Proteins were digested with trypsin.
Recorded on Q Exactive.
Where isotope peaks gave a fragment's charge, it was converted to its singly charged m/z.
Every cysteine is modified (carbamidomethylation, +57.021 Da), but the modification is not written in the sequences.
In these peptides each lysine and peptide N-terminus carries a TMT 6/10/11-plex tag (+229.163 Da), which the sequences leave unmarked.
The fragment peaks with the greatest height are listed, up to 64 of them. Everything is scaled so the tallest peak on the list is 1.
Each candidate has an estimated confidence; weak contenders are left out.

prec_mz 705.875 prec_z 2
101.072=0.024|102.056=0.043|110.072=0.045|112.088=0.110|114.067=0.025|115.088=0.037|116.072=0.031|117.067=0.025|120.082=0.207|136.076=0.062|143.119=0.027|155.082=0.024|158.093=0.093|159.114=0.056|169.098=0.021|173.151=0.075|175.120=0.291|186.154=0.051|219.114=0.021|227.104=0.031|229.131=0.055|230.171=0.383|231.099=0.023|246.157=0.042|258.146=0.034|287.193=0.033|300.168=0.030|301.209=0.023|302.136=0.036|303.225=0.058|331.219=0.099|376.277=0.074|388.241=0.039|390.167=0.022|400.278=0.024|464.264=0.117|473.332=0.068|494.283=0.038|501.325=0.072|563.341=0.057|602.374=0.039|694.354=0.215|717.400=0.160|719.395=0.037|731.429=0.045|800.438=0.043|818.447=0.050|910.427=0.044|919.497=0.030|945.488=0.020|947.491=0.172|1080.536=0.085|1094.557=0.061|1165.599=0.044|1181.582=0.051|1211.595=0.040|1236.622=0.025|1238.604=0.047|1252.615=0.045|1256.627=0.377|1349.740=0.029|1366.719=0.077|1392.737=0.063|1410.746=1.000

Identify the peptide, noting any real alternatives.
#1 TGLTDTEFAAR, 0.99

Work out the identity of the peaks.
102.056 -> imm E | 112.088 -> imm R-NH3 | 120.082 -> imm F | 158.093 -> y1-NH3 | 175.120 -> y1 | 229.131 -> y2-NH3 | 230.171 -> cleaved tag | 246.157 -> y2 | 300.168 -> y3-NH3 | 303.225 -> a1 | 331.219 -> b1 | 388.241 -> b2 | 464.264 -> y4 | 473.332 -> a3 | 501.325 -> b3 | 602.374 -> b4 | 694.354 -> y6 | 717.400 -> b5 | 800.438 -> b6-H2O | 818.447 -> b6 | 910.427 -> y8 | 919.497 -> a7 | 947.491 -> b7 | 1080.536 -> y10 | 1094.557 -> b8 | 1165.599 -> b9 | 1410.746 -> precursor

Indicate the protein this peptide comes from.
Aminotransferase, class I and II (H16_A2065, Q0KA06), residues 334 to 344.

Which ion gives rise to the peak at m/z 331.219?
At m/z 331.219 the ion is b1, which denotes the first residue (T), charge 1+.

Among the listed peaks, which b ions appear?
b1, b2, b3, b4, b5, b6, b7, b8 and b9.